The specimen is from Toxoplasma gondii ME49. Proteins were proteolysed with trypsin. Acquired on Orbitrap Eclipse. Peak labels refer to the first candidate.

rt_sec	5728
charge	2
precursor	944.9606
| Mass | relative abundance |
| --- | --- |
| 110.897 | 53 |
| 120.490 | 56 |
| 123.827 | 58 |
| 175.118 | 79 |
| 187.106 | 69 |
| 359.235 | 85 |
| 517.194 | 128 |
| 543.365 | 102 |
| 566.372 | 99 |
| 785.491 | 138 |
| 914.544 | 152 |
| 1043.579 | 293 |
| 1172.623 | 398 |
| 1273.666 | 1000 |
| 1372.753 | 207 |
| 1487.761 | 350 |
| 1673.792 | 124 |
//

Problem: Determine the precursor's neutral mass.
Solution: Evaluating 2 × (m/z − 1.00728) gives 1887.907 Da.

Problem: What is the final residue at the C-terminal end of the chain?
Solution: Arginine, written R.

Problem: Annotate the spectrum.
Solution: 175.118 y1; 359.235 y3; 543.365 y5; 785.491 y7; 914.544 y8; 1043.579 y9; 1172.623 y10; 1273.666 y11; 1372.753 y12; 1487.761 y13; 1673.792 y15; 517.194 b6

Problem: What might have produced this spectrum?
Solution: SGAGEDVTEEELEAILAR
Probability correct: 0.99
Other contenders: none

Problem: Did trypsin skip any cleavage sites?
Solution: It has none.